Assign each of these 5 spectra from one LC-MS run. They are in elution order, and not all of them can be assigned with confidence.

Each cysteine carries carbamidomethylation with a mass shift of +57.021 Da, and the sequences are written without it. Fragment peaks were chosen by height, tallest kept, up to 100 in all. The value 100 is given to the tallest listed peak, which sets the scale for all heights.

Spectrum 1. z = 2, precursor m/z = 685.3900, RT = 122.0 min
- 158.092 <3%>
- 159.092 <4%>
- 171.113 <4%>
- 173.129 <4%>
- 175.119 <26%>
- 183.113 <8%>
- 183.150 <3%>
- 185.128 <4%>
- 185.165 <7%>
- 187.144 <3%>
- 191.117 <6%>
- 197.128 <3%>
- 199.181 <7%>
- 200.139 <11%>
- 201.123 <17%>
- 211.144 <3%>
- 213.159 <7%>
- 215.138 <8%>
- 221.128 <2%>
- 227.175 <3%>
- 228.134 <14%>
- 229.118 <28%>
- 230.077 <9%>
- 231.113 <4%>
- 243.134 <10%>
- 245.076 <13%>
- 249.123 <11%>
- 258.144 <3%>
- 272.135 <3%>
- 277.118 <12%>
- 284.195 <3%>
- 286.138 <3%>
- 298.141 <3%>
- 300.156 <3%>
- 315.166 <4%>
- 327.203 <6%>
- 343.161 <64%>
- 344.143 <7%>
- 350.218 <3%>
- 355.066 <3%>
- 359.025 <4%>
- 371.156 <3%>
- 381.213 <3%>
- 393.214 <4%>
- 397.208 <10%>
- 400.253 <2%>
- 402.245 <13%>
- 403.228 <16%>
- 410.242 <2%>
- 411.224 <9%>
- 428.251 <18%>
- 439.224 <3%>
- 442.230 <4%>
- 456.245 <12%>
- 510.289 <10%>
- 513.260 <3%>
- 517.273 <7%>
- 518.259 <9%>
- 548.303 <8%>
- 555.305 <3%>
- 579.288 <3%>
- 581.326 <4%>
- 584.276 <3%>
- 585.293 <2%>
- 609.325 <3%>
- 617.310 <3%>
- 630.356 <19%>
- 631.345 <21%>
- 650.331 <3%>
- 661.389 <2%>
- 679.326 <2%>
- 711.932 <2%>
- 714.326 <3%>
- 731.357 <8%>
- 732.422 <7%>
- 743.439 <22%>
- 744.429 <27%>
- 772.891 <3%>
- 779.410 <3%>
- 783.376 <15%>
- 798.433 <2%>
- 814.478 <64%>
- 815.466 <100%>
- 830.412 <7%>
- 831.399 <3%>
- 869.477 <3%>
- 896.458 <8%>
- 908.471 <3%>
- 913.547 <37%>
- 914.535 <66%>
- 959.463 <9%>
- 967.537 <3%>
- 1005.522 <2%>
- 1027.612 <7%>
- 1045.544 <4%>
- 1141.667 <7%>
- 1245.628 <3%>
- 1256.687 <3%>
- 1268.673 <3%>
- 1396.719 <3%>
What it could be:
1) LDNLVAILDIN[+0.9840]R (99%)
Identified fragments:
y1-NH3	158.092
int(VA)	171.113
y1	175.119
int(AI)	185.128
int(LV-CO)	185.165
int(IL-CO)	199.181
int(NL-CO)	200.139
a2	201.123
int(LV)	213.159
int(IL)	227.175
int(NL)	228.134
b2	229.118
int(DN)	230.077
y2-H2O	272.135
int(LVA)	284.195
a3	315.166
int(NLV)	327.203
b3	343.161
int(DIN[+0.9840])	344.143
y3	403.228
a4	428.251
b4-NH3	439.224
int(DNLV)	442.230
b4	456.245
y4	518.259
b5	555.305
b6-NH3	609.325
y5	631.345
y6	744.429
y7-NH3	798.433
y7	815.466
y8	914.535
b9	967.537
y9	1027.612
y10	1141.667
y11	1256.687

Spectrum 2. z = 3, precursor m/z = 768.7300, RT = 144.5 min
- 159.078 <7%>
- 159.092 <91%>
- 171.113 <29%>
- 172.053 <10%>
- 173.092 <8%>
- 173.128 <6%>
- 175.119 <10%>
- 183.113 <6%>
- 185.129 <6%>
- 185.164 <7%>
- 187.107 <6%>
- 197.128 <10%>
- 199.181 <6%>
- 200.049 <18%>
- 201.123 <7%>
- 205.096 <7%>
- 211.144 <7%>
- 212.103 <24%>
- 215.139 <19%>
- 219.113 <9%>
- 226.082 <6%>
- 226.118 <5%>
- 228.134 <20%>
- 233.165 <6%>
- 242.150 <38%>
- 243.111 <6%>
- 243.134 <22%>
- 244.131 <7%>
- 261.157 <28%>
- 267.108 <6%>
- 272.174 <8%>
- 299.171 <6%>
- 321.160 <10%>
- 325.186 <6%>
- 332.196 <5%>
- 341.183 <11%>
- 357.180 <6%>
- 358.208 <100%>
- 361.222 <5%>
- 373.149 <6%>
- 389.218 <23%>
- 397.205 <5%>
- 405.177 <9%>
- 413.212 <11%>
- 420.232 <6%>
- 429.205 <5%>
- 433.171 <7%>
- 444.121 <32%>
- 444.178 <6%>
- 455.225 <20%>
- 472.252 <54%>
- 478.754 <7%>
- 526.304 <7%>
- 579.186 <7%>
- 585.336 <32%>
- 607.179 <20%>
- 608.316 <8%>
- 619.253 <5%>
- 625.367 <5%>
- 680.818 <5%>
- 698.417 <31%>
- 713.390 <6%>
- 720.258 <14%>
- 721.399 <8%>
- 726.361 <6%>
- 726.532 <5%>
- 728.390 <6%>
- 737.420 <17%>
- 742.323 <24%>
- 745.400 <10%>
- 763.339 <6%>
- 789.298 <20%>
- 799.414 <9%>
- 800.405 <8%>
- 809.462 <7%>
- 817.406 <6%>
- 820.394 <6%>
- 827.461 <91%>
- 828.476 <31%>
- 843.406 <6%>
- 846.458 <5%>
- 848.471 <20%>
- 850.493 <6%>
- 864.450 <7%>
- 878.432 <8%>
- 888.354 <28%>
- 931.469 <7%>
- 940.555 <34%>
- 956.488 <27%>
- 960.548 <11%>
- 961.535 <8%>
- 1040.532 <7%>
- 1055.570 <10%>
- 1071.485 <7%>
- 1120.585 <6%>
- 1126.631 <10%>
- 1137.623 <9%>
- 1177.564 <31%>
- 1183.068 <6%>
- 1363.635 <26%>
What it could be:
1) GLAFIQDPDGYWIEILNPNK selected as M+1 (90%)
Identified fragments:
immonium W	159.092
b2	171.113
int(LA)	185.129
int(NP)	212.103
int(IE-CO)	215.139
int(AF)	219.113
int(LN)	228.134
b3	242.150
int(IE)	243.134
y2-NH3	244.131
y2	261.157
int(LNP)	325.186
int(LAF)	332.196
y3-NH3	341.183
int(IQD)	357.180
y3	358.208
a4	361.222
b4	389.218
int(PDGY)	433.171
y4-NH3	455.225
y4	472.252
y5	585.336
int(PDGYW)	619.253
y6	698.417
b7	745.400
y7-H2O	809.462
y7	827.461
y8	940.555
y9	1126.631
b11	1177.564
b12	1363.635

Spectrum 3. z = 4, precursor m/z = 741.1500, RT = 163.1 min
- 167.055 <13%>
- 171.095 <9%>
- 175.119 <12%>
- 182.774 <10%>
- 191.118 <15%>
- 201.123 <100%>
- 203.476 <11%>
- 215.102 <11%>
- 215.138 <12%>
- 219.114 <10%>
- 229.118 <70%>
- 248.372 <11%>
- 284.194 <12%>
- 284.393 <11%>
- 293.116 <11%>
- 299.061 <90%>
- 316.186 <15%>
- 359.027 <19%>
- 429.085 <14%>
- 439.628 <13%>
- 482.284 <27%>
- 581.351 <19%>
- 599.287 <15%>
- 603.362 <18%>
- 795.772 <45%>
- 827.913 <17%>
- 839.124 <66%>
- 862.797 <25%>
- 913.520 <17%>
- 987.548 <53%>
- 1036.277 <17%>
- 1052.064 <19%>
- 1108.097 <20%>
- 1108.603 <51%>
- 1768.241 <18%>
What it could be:
1) DLFAEGLLEFLRPAVQQLDSHVHAVR selected as M+1 (45%)
2) DLFAEGLLEFLRPAVQ[+0.9840]QLDSHVHAVR (20%)
3) DLFAEGLLEFLRPAVQQ[+0.9840]LDSHVHAVR (20%)
Identified fragments, assuming the first:
y1	175.119
a2	201.123
b2	229.118
int(GLL)	284.194
y4	482.284
y5	581.351
y21^3+	795.772
y16^2+	913.520
y19^2+	1108.097
y19^2+ iso1	1108.603

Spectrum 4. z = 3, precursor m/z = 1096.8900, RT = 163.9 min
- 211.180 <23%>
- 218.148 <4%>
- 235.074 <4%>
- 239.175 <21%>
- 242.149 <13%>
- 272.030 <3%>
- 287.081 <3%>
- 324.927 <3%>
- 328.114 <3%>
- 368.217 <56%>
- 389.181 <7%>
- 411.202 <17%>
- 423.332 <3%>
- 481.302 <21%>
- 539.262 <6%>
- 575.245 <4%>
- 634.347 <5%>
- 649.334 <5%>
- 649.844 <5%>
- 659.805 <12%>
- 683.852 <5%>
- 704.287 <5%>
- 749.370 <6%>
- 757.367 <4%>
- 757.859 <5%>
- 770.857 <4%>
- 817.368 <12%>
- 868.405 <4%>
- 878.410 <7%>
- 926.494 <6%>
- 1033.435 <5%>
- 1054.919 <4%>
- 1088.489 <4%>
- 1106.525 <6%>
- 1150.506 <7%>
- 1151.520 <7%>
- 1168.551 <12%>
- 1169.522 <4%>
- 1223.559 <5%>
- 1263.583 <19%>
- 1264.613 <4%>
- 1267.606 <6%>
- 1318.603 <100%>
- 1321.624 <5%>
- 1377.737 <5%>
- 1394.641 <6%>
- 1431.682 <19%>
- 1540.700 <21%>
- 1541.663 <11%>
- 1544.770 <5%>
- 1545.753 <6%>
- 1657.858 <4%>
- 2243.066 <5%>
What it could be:
1) [+43.0058]-VLELPYQGEELSMVILLPDDIEDESTGLK (90%)
Identified fragments:
int(PDD)	328.114
int(PYQ)	389.181
int(PYQGE)	575.245
y6	634.347
y12^2+	659.805
int(PYQGEE)	704.287
y7	749.370
y8	878.410
y10	1106.525
y12	1318.603
y13	1431.682
y14	1544.770
y15	1657.858

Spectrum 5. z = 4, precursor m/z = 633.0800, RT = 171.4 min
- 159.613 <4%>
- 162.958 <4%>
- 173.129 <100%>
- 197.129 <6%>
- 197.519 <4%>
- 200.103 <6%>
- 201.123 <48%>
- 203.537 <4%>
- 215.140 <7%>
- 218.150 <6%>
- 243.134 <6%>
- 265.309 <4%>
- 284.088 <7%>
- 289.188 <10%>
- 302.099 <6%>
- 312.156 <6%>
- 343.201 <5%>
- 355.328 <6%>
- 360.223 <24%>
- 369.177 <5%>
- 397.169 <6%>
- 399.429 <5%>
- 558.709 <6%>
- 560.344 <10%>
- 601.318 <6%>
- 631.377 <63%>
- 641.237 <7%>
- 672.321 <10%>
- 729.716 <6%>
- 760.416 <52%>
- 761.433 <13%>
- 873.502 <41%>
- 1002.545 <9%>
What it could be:
1) SLEGDLEDLKDQIAQ[+0.9840]LEASLAAAK (70%)
2) SLEGDLEDLKDQIAQLEASLAAAK selected as M+1 (10%)
3) SLEGDLEDLKDQ[+0.9840]IAQLEASLAAAK (10%)
Identified fragments, assuming the first:
a2	173.129
b2	201.123
int(LE-CO)	215.140
y2	218.150
int(LE)	243.134
int(EGD-H2O)	284.088
y3	289.188
int(EGD)	302.099
b3-H2O	312.156
y4-NH3	343.201
y4	360.223
b4-H2O	369.177
y6	560.344
y7	631.377
b12^2+	672.321
y8	760.416
y9	873.502
y10	1002.545

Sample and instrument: The biological material was derived from Homo sapiens. Supernatants were precipitated with trichloroacetic acid, reduced with DTT, alkylated with acrylamide and run on SDS-PAGE, then digested in-gel with trypsin. Peptides were separated by nano-UPLC on a C18 column and analysed by Q Exactive top-10 HCD; quantification used spectral counts. Experimental condition: material: monocyte culture supernatant (secretome); method: SDS-PAGE in-gel digest, nanoLC-MS/MS Q Exactive HCD, label-free. Peptides were produced with trypsin as the protease. Fragmented by HCD.